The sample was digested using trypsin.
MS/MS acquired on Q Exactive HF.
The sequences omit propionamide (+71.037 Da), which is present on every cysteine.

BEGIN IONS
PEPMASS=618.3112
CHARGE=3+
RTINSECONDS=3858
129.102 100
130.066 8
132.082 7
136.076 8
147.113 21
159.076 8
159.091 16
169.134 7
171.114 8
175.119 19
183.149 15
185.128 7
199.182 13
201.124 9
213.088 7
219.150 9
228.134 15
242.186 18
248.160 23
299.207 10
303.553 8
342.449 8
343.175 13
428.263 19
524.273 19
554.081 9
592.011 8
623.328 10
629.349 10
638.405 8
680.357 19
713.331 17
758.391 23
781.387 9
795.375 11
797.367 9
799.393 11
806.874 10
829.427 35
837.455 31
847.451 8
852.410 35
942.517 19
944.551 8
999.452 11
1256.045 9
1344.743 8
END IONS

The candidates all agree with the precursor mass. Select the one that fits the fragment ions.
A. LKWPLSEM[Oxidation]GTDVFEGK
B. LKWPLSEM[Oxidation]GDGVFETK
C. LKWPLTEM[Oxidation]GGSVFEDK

LKWPLSEM[Oxidation]GDGVFETK, labeled B. Compare the matched b and y ions: 8 for A, 12 for B and 6 for C.

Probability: 0.99
Fragment matches: {"y_1": 147.113, "y_2": 248.160, "y_4": 524.273, "y_5": 623.328, "y_6": 680.357, "y_7": 795.375, "y_8": 852.410, "y_9": 999.452, "y_13 2+": 713.331, "b_2": 242.186, "b_3": 428.263, "b_5": 638.405, "y_1-H2O": 129.102, "y_14-H2O 2+": 797.367, "b_7-NH3": 837.455, "immonium W": 159.091}
Probable co-eluting peptide: IGGVQQDTILAEGLHFR, charge 3, m/z 618.67; its peaks: b_2 171.114, y_1 175.119, b_3 228.134, y_5 629.349, y_6 758.391, b_8 799.393, y_7 829.427, y_8 942.517